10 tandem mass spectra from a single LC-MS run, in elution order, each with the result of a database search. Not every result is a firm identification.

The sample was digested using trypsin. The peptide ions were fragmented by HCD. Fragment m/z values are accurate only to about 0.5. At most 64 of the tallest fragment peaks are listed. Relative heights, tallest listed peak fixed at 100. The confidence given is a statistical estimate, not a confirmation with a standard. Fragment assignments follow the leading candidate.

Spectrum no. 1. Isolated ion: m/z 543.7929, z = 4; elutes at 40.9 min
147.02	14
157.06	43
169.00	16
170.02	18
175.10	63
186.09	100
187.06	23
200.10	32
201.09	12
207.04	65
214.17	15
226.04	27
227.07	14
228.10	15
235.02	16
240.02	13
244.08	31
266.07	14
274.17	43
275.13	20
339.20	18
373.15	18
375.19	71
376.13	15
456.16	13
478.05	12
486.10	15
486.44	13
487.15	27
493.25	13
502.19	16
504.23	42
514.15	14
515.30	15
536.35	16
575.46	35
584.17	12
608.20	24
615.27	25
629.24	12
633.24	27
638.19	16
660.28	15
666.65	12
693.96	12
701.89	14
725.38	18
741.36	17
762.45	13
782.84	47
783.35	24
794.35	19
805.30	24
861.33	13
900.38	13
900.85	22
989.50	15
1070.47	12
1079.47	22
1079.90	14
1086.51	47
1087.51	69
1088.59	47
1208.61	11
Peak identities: 175.10 y1, 274.17 y2, 375.19 y3, 504.23 y4, 633.24 y5, 805.30 y7, 228.10 b2, 157.06 y1-H2O, 615.27 y5-H2O, 339.20 b3-NH3, 200.10 a2, 376.13 y3 iso1
Best hit: NLKPIKPM(cam)QFLGDEETVR (unlikely, 35%); alternatively (cam)-NLKPIKPMQFLGDEETVR (unlikely, 20%); alternatively NLKPIK(cam)PMQFLGDEETVR (unlikely, 10%); alternatively NLK(cam)PIKPMQFLGDEETVR (unlikely, 10%); alternatively none of these (unlikely, 25%)

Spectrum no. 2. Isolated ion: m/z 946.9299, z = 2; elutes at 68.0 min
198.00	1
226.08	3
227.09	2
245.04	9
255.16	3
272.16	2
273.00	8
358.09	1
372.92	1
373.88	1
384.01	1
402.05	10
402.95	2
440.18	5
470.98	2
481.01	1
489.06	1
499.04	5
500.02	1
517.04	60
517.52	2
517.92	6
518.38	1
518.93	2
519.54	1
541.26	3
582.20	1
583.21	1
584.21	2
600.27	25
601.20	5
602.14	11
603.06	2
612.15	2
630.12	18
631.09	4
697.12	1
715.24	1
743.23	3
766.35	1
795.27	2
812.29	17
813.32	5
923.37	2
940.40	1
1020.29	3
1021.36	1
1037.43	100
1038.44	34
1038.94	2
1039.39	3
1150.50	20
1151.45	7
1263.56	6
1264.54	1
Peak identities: 272.16 y2, 440.18 y4, 600.27 y5, 812.29 y7, 1037.43 y9, 1150.50 y10, 1263.56 y11, 273.00 b2, 402.05 b3, 517.04 b4, 630.12 b5, 743.23 b6, 795.27 y7-NH3, 499.04 b4-H2O, 245.04 a2, 602.14 a5, 402.95 b3 iso1, 500.02 b4-H2O iso1, 601.20 y5 iso1, 631.09 b5 iso1, 813.32 y7 iso1, 1038.44 y9 iso1, 1151.45 y10 iso1, 1264.54 y11 iso1
Best hit: C(pyrocam)EEDLLLPQPDC(cam)PAPR (likely, 75%); alternatively none of these (unlikely, 25%)

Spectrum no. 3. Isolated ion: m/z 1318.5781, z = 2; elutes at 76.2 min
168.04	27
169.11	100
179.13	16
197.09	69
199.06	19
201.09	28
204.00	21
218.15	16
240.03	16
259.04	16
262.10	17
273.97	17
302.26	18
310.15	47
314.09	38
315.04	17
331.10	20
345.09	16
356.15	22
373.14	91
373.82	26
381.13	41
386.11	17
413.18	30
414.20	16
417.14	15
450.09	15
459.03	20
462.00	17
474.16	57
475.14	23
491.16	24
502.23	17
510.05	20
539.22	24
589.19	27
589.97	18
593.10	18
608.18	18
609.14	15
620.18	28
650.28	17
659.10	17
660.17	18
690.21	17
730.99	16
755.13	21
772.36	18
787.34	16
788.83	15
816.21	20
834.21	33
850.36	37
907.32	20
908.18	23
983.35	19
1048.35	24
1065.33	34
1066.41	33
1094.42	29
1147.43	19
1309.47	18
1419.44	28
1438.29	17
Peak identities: 373.14 y3, 474.16 y4, 589.19 y5, 690.21 y6, 850.36 y7, 907.32 y8, 1065.33 y10, 201.09 b2, 314.09 b3, 413.18 b4, 510.05 b5, 259.04 y2-NH3, 356.15 y3-NH3, 1048.35 y10-NH3, 1309.47 prec-H2O^2, 475.14 y4 iso1
Best hit: C(pyrocam)GLVPVLAENYENEGTGC(cam)TDTPEK (likely, 75%); alternatively none of these (unlikely, 25%)

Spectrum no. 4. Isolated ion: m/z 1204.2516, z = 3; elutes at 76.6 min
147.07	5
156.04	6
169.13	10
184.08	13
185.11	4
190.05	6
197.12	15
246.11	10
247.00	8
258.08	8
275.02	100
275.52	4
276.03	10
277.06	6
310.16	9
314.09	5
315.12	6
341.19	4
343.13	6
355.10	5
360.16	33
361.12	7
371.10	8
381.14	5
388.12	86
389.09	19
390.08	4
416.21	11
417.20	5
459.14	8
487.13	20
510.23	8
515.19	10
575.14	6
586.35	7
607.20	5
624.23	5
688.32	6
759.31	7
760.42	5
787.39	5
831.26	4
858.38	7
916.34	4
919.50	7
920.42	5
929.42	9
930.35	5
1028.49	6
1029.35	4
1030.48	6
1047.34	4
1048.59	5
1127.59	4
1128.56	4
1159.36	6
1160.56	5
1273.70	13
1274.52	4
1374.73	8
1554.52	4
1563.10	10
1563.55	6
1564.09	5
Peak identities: 147.07 y1, 246.11 y2, 416.21 y4, 515.19 y5, 586.35 y6, 919.50 y9, 1273.70 y12, 1374.73 y13, 1563.10 y29^2, 275.02 b2, 388.12 b3, 487.13 b4, 1030.48 y10-NH3, 190.05 a1, 360.16 a3, 459.14 a4, 389.09 b3 iso1, 920.42 y9 iso1, 1274.52 y12 iso1
Best hit: (cam)-C(cam)GLVPVLAENYENEGTGC(cam)TDTPEKGYLAVAVVK (possible, 40%); alternatively none of these (possible, 60%)

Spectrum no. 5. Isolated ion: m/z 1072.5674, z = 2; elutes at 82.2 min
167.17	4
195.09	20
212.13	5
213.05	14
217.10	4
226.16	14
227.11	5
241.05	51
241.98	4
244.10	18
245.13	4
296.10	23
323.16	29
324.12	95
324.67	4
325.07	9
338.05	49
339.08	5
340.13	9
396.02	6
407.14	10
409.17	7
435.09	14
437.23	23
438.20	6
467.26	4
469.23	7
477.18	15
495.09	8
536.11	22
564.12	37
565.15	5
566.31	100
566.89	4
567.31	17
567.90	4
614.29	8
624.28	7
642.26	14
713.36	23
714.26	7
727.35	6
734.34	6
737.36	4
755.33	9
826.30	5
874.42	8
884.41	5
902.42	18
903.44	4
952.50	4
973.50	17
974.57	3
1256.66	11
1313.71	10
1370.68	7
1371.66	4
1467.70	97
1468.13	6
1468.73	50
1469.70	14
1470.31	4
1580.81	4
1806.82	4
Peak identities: 244.10 y2, 469.23 y4, 566.31 y5, 713.36 y6, 973.50 y8, 1256.66 y11, 1313.71 y12, 1370.68 y13, 1467.70 y14, 734.34 y14^2, 1580.81 y15, 1806.82 y17, 952.50 y18^2, 241.05 b2, 338.05 b3, 435.09 b4, 564.12 b5, 226.16 y2-H2O, 213.05 a2, 407.14 a4, 536.11 a5, 565.15 b5 iso1, 714.26 y6 iso1, 974.57 y8 iso1, 1371.66 y13 iso1
Best hit: C(pyrocam)PPPELPGGPSVFIFPPKPK (likely, 75%); alternatively none of these (unlikely, 25%)

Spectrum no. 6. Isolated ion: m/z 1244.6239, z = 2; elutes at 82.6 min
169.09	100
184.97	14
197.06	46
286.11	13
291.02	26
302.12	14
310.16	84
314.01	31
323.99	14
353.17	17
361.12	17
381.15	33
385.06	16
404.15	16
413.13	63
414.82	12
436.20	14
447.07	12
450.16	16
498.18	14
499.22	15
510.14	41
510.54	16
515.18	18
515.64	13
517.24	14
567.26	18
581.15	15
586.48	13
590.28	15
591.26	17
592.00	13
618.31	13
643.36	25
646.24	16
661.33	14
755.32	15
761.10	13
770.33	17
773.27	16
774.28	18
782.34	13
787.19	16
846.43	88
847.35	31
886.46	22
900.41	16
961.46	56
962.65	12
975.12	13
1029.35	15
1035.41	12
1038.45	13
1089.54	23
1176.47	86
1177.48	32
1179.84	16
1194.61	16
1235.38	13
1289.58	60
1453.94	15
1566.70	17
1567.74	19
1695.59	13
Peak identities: 291.02 y3, 404.15 y4, 661.33 y6, 846.43 y8, 961.46 y9, 1089.54 y10, 1176.47 y11, 1289.58 y12, 1566.70 y14, 1038.45 y19^2, 314.01 b3, 413.13 b4, 510.14 b5, 515.18 y5-NH3, 643.36 y6-H2O, 591.26 b6-H2O, 286.11 a3, 385.06 a4, 581.15 a6, 1235.38 prec-H2O^2, 847.35 y8 iso1, 962.65 y9 iso1, 1177.48 y11 iso1, 1567.74 y14 iso1
Best hit: C(pyrocam)GLVPVLAENYLSQDGKEQLGSK (likely, 70%); alternatively none of these (unlikely, 30%)

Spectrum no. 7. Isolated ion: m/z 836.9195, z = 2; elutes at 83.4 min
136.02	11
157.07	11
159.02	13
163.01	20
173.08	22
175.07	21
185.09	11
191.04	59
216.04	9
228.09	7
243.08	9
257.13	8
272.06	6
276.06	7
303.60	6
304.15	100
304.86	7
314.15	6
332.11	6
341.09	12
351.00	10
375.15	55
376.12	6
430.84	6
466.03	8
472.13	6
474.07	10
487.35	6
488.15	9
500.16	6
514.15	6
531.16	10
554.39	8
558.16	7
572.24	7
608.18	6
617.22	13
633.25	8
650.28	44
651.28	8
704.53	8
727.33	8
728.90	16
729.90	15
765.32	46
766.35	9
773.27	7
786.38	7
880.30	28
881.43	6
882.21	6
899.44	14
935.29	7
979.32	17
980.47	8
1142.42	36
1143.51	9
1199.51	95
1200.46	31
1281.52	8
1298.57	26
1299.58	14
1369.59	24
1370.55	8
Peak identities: 175.07 y1, 650.28 y5, 765.32 y6, 880.30 y7, 979.32 y8, 1142.42 y9, 572.24 y9^2, 1199.51 y10, 1298.57 y11, 1369.59 y12, 191.04 b1, 304.15 b2, 375.15 b3, 474.07 b4, 531.16 b5, 157.07 y1-H2O, 257.13 y2-NH3, 633.25 y5-NH3, 1281.52 y11-NH3, 163.01 a1, 276.06 a2, 136.02 imm Y, 376.12 b3 iso1, 651.28 y5 iso1, 766.35 y6 iso1, 881.43 y7 iso1, 980.47 y8 iso1, 1143.51 y9 iso1, 1200.46 y10 iso1, 1299.58 y11 iso1, 1370.55 y12 iso1
Best hit: (carb)-FIAVGYVDDTQFVR (probable, 85%); alternatively none of these (unlikely, 15%)
Bonds covered: 10 of 13

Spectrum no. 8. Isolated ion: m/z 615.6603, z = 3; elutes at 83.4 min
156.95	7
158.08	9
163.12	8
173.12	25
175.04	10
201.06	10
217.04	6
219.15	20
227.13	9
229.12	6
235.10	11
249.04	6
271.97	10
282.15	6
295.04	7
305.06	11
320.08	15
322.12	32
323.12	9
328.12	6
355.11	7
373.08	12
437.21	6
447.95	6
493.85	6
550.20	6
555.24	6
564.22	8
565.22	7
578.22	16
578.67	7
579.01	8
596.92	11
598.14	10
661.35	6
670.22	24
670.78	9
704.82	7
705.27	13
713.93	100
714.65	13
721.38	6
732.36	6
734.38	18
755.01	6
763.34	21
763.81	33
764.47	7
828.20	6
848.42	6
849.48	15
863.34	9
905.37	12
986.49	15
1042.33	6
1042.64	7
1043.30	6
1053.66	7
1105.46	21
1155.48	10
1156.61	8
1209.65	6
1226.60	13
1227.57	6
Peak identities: 175.04 y1, 322.12 y2, 564.22 y4, 734.38 y6, 848.42 y7, 1042.64 y8, 1155.48 y9, 578.22 y9^2, 1226.60 y10, 670.22 y11^2, 713.93 y12^2, 763.81 y13^2, 596.92 y15^3, 173.12 b2, 320.08 b3, 158.08 y1-NH3, 305.06 y2-NH3, 661.35 y11-H2O^2, 704.82 y12-H2O^2, 1156.61 y9 iso1, 1227.57 y10 iso1
Best hit: GDFVSLALH(cam)NGLLEFR (likely, 70%); alternatively none of these (unlikely, 30%)

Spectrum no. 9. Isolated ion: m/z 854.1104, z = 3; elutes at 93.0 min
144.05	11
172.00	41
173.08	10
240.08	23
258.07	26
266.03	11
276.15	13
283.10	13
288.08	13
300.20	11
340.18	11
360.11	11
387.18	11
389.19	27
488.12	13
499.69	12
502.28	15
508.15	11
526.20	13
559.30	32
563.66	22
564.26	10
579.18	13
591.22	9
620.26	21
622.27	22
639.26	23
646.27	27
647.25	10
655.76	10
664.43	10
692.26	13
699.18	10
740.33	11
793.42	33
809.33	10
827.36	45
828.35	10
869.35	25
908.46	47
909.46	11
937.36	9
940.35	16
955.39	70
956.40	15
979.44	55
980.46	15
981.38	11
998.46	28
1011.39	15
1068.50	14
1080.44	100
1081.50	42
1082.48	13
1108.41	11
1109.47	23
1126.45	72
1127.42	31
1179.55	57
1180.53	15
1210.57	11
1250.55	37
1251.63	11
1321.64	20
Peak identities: 276.15 y2, 389.19 y3, 502.28 y4, 559.30 y5, 646.27 y6, 793.42 y7, 908.46 y8, 979.44 y9, 1080.44 y10, 1179.55 y11, 1250.55 y12, 1321.64 y13, 172.00 b1, 300.20 b2, 526.20 b4, 639.26 b5, 740.33 b6, 869.35 b7, 998.46 b8, 499.69 b8^2, 1126.45 b9, 563.66 b9^2, 620.26 b10^2, 655.76 b11^2, 827.36 b15^2, 258.07 y2-H2O, 283.10 b2-NH3, 508.15 b4-H2O, 622.27 b5-NH3, 1108.41 b9-H2O, 1109.47 b9-NH3, 144.05 a1, 647.25 y6 iso1, 909.46 y8 iso1, 980.46 y9 iso1, 1081.50 y10 iso1, 1127.42 b9 iso1, 1180.53 y11 iso1, 1251.63 y12 iso1
Best hit: (carb)-QKPELTEEQLAAVTADFSGLLEK (probable, 90%)
Bonds covered: 20 of 22

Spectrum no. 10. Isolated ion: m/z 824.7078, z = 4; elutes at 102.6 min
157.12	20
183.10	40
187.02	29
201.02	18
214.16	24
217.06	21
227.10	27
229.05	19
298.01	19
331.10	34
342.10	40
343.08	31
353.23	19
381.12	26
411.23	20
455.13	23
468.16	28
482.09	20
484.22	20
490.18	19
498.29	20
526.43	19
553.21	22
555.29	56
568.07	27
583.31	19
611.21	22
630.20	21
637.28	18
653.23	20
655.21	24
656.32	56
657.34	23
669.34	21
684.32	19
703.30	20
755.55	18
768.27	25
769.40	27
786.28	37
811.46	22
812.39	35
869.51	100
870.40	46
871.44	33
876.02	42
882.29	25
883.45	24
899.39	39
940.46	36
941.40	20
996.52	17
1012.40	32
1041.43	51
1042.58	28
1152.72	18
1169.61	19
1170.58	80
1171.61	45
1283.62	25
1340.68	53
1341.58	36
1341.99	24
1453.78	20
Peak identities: 381.12 y6^2, 217.06 b2, 331.10 b3, 786.28 b7, 899.39 b8, 1012.40 b9, 869.51 b16^2, 655.21 b6-H2O, 768.27 b7-H2O, 882.29 b8-NH3, 1152.72 b22-H2O^2, 769.40 b7-NH3 or b14^2
Best hit: SENVQDLLLLDVTPLSLGIETAGGVM(cam)TVLIK (unlikely, 25%); alternatively none of these (likely, 75%)